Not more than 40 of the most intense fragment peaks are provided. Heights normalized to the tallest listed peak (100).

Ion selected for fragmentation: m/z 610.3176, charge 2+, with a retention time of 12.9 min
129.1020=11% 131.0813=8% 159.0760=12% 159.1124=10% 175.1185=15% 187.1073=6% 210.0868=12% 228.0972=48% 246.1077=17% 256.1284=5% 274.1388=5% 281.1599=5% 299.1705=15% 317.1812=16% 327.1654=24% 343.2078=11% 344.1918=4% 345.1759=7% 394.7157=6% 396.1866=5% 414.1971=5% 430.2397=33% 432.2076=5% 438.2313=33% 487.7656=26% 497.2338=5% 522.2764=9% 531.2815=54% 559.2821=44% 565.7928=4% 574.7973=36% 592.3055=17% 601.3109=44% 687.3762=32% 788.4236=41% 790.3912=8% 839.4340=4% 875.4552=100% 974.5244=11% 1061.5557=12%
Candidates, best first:
1. ASSVSTKESPAR, probability 99%
Mods: none
Calculated monoisotopic mass: 1218.6204 Da
Explained intensity: 90%
Cleavages seen: 10 of 11
Source protein: Treacle protein (TCOF1, Q13428)
Location: 225-236
Identified fragments: y1 175.1185, y3 343.2078, y4 430.2397, y5 559.2821, y6 687.3762, y6 2+ 344.1918, y7 788.4236, y7 2+ 394.7157, y8 875.4552, y8 2+ 438.2313, y9 974.5244, y9 2+ 487.7656, y10 1061.5557, y10 2+ 531.2815, y11 2+ 574.7973, b2 159.0760, b3 246.1077, b4 345.1759, b5 432.2076, b8 790.3912, y10-H2O 2+ 522.2764, y11-H2O 2+ 565.7928, b3-H2O 228.0972, b4-H2O 327.1654, b5-H2O 414.1971, a2 131.0813, a4 317.1812, p-H2O 2+ 601.3109, internal SV-CO 159.1124, internal SV 187.1073, internal SPA 256.1284, internal SSV 274.1388

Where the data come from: Taxonomy: Homo sapiens. Experimental condition: strain: HEK293T; material: cells. Enzyme: trypsin. Dissociation method: HCD.